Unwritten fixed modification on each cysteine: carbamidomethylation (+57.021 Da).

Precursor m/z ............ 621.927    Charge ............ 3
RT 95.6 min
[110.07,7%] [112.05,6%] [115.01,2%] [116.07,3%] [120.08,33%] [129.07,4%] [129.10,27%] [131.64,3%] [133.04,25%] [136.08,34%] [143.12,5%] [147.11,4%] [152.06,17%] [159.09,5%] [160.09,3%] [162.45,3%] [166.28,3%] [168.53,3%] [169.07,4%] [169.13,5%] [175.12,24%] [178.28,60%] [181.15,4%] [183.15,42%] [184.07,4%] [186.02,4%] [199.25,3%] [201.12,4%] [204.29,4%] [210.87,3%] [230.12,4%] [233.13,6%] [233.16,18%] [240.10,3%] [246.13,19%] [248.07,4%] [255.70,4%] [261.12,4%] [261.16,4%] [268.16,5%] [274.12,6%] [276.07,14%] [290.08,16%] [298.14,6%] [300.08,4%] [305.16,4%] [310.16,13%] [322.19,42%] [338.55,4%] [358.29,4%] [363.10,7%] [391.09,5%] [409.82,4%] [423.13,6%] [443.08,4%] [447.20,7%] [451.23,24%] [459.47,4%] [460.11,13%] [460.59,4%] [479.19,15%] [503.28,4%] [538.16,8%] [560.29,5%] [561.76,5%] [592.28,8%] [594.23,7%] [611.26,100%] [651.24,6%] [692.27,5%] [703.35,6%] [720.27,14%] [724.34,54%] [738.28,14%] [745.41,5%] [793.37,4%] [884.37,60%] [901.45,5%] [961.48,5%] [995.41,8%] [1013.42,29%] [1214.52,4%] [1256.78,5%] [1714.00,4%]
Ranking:
1. IFDCDSLECLCEFR	firm, 99%
PTMs: only the fixed ones
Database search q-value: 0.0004
Source protein: p21-activated protein kinase-interacting protein 1 (Pak1ip1, Q9DCE5)
Protein positions: 229-242
Measured neutral mass: 1862.759 Da
Stretches of unproven order: I1-F2, D3-D5
Labelled peaks:
175.12	y1 +R
322.19	y2 +F
451.23	y3 +E
611.26	y4 +C
724.34	y5 +L
884.37	y6 +C
1013.42	y7 +E
261.16	b2 +IF
651.24	b5 +DCD
738.28	b6 +S
305.16	y2-NH3
594.23	y4-NH3
995.41	y7-H2O
720.27	b6-H2O
233.16	a2
201.12	int. SL
246.13	int. CL-CO
248.07	int. DC-CO
274.12	int. CL
276.07	int. DC
290.08	int. EC
363.10	int. CDS
391.09	int. DCD
423.13	int. FDC
538.16	int. FDCD
120.08	immonium F
133.04	immonium C(cam)

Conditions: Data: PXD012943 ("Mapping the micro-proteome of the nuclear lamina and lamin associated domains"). The biological material was derived from Mus musculus. The enzyme used for digestion was trypsin. Recorded with HCD fragmentation (instrument: LTQ Orbitrap).